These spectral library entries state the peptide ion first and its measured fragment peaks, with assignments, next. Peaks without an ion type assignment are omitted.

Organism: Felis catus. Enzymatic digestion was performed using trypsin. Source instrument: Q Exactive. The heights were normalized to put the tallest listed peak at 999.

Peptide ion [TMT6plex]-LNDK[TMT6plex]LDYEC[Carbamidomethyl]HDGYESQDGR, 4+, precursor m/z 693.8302
102.055 118 Imm-E
110.072 999 Imm-H
133.043 494 Imm-C(cam)
136.076 269 Imm-Y
158.093 97 y1-NH3
175.119 114 y1
229.119 199 int. LD
230.170 439 tag ion
232.141 673 y2
253.096 89 int. HD
465.294 108 b4²⁺
521.838 74 b5²⁺
562.259 210 y5
572.324 163 b3
579.351 813 b6²⁺
582.237 77 y10²⁺
621.311 364 b11³⁺
640.317 170 b12³⁺
660.883 144 b7²⁺
689.331 88 p-H2O⁴⁺
689.576 113 p-NH3⁴⁺
691.301 153 y6
725.404 438 b8²⁺
805.420 276 b9²⁺
854.370 101 y7
911.387 413 y8
1026.411 344 y9
Confidence in the match: confident

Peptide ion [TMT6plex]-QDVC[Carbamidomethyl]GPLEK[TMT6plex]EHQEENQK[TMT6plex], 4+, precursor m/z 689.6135
101.072 46 Imm-Q
110.072 388 Imm-H
133.043 58 Imm-C(cam)
230.171 999 tag ion
266.126 51 int. HQ
358.229 47 b1
376.276 375 y1
473.257 392 b2
487.310 64 y2-NH3
504.337 148 y2
572.324 151 b3
584.643 145 b11³⁺
618.387 228 y3
627.330 173 b12³⁺
670.346 171 b13³⁺
685.356 438 p-NH3⁴⁺
685.610 169 p-NH3⁴⁺ M+1
704.358 46 a4
713.362 69 b14³⁺
732.354 53 b4
743.409 137 b9²⁺
747.417 143 y4
789.375 170 b5
807.925 293 b10²⁺
876.459 326 y5
1004.530 45 y6
Confidence in the match: confident

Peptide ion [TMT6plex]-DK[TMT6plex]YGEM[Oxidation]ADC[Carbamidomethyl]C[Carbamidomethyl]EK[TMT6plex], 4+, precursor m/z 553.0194
102.056 102 Imm-E
133.043 370 Imm-C(cam)
136.076 100 Imm-Y
187.071 57 int. GE
219.080 25 int. M[Oxidation]A
230.170 497 tag ion
244.158 40 y2-H2O²⁺
276.064 47 int. DC[Carbamidomethyl]
345.198 84 b1
351.732 124 b2²⁺
376.276 733 y1
433.263 191 b3²⁺
461.774 376 b4²⁺
487.310 179 y2-H2O
505.319 628 y2
517.288 40 b5-H2O²⁺
517.791 41 b5-H2O²⁺ M+1
526.296 999 b5²⁺
599.812 394 b6²⁺
635.330 118 b7²⁺
665.349 390 y3
692.844 244 b8²⁺
807.369 40 y4-H2O
825.380 133 y4
Confidence in the match: confident

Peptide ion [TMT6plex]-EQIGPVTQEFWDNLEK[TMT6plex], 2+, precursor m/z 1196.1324
101.072 34 Imm-Q
159.093 26 Imm-W
230.170 999 tag ion
331.219 81 a1
359.214 248 b1
376.277 382 y1
459.279 100 a2
487.271 437 b2
505.322 95 y2
572.361 157 a3
600.356 179 b3
618.405 77 y3
657.379 204 b4
732.447 221 y4
825.503 34 a6
847.460 102 y5
853.496 98 b6
1033.566 37 y6
1180.609 66 y7
1187.118 93 p-H2O²⁺
1211.649 32 b9
1309.670 38 y8
1659.827 40 b12
Confidence in the match: confident